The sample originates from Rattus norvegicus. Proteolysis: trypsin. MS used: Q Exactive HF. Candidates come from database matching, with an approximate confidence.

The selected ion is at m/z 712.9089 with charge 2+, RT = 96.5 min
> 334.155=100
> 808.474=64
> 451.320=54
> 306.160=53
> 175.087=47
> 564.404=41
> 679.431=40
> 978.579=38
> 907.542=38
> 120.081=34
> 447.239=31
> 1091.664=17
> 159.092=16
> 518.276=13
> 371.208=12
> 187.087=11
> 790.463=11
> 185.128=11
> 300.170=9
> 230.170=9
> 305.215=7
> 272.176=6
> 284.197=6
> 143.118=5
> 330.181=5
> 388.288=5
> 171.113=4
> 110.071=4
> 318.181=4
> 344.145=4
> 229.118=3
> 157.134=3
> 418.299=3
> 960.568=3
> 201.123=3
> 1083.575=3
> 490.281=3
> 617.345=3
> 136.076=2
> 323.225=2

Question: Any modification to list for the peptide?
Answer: Yes - a TMTpro tag on K9.

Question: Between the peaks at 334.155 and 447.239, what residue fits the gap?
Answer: The residue mass of leucine or isoleucine (L/I) is 113.084, which matches the gap of 113.084.

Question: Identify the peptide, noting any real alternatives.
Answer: FWLAVEDLK[TMTpro] (99%)

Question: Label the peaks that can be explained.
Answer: 120.081 -> imm(F); 143.118 -> internal AV-CO; 157.134 -> internal LA-CO; 159.092 -> imm(W); 171.113 -> internal AV; 185.128 -> internal LA; 201.123 -> internal VE-CO; 229.118 -> internal VE; 272.176 -> internal WL-CO; 284.197 -> internal LAV; 300.170 -> internal WL; 305.215 -> whole tag; 306.160 -> a(2); 334.155 -> b(2); 344.145 -> internal VED; 371.208 -> internal WLA; 447.239 -> b(3); 451.320 -> y(1); 490.281 -> a(4); 518.276 -> b(4); 564.404 -> y(2); 617.345 -> b(5); 679.431 -> y(3); 790.463 -> y(4)-H2O; 808.474 -> y(4); 907.542 -> y(5); 960.568 -> y(6)-H2O; 978.579 -> y(6); 1091.664 -> y(7)

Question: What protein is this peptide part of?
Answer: Regulator of G-protein signaling 7 (Rgs7, P49803), residues 362 to 370.

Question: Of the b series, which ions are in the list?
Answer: b2, b3, b4 and b5.

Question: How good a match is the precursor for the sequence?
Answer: Error -0.2 ppm vs. calculated m/z 712.9091.